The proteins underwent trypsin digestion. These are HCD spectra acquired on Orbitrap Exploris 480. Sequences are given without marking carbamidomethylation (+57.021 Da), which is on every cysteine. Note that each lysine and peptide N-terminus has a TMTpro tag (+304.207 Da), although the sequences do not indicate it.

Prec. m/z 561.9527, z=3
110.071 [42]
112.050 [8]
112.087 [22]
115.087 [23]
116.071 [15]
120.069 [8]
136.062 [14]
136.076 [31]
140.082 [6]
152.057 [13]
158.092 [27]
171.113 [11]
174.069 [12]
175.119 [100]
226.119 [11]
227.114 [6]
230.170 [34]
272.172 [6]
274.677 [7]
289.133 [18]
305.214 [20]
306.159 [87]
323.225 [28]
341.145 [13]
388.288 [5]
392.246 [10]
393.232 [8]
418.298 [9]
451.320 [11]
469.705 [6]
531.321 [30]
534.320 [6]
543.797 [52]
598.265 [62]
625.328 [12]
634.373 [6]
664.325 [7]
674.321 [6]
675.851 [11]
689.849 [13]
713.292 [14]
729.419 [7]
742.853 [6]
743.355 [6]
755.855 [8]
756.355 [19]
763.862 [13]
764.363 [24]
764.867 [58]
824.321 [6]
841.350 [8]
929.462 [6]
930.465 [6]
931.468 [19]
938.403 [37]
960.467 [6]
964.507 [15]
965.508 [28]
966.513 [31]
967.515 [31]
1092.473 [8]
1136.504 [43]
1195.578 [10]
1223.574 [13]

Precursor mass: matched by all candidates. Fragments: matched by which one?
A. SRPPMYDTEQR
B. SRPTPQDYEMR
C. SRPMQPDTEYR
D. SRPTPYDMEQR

B - SRPTPQDYEMR.

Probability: 99%
Fragment annotation:
| m/z | ion |
|---|---|
| 175.119 | y1 |
| 306.159 | y2 |
| 598.265 | y4 |
| 713.292 | y5 |
| 841.350 | y6 |
| 938.403 | y7 |
| 469.705 | y7^2+ |
| 1136.504 | y9 |
| 392.246 | b1 |
| 274.677 | b2^2+ |
| 543.797 | b7^2+ |
| 625.328 | b8^2+ |
| 689.849 | b9^2+ |
| 158.092 | y1-17 |
| 289.133 | y2-17 |
| 824.321 | y6-17 |
| 531.321 | b2-17 |
| 729.419 | b4-17 |
| 226.119 | int PQ |
| 341.145 | int PQD |
| 112.087 | immonium R-17 |
| 136.076 | immonium Y |
| 305.214 | cleaved tag |